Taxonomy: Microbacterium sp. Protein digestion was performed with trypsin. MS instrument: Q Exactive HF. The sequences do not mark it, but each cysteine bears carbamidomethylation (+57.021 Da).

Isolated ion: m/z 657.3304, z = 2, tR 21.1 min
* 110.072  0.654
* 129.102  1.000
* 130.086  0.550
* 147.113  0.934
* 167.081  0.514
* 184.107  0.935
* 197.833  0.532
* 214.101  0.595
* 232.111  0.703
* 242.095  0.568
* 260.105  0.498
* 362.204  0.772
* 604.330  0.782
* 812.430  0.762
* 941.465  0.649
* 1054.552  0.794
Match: QMLEAHIESGAK
Est. probability: 99%
Mods: none; Elemental formula: C55H92N16O19S; Theoretical neutral mass: 1312.6445 Da; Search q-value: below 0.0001; Precursor neutral mass: 1312.646 Da; Order not fixed by the main ion series: Q1-M2, A5-H6, I7-E8, S9-A11
What each peak is: 110.072: H immonium, 129.102: y1-18, 130.086: y1-17, 147.113: y1, 232.111: a2, 242.095: b2-18, 260.105: b2, 362.204: y4, 604.330: y6, 812.430: y8, 941.465: y9, 1054.552: y10